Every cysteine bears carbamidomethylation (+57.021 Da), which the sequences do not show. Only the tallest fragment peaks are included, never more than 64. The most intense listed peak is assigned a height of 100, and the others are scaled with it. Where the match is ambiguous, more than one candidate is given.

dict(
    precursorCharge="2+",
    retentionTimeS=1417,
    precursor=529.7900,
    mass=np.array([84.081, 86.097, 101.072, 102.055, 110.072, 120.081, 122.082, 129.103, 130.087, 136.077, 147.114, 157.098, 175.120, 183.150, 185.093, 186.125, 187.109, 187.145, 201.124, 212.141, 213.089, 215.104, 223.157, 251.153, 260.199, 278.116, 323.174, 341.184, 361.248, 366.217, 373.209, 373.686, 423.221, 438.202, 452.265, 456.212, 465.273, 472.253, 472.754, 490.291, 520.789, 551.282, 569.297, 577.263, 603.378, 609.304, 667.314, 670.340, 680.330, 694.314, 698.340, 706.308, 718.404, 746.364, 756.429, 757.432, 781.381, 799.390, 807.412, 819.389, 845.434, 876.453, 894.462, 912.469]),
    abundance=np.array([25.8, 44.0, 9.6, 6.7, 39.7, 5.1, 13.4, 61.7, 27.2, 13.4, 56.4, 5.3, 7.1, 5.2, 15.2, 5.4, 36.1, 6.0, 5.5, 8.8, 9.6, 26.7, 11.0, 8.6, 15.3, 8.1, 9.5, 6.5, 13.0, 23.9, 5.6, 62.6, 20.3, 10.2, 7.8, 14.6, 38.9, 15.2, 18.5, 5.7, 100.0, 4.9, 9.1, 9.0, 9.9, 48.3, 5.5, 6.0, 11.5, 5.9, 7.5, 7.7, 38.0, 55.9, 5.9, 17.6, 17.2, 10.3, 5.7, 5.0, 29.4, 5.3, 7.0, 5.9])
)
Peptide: (+26)-EGKDIETLK, 50%
Matched peaks:
84.081 → imm. K-NH3
86.097 → imm. L/I
102.055 → imm. E
129.103 → y1-H2O
130.087 → y1-NH3
147.114 → y1
185.093 → a2
213.089 → b2
260.199 → y2
323.174 → b3-H2O
341.184 → b3
361.248 → y3
438.202 → b4-H2O
452.265 → y8(2+)
456.212 → b4
490.291 → y4
520.789 → parent-H2O(2+)
551.282 → b5-H2O
569.297 → b5
603.378 → y5
680.330 → b6-H2O
698.340 → b6
718.404 → y6
781.381 → b7-H2O
799.390 → b7
894.462 → b8-H2O
912.469 → b8

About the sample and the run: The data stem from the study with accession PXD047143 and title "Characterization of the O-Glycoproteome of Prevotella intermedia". The sample analysed here came from Prevotella intermedia ATCC 25611 = DSM 20706. Sample details: strain: ATCC 25611. Digest: trypsin. Run on Orbitrap Fusion Lumos.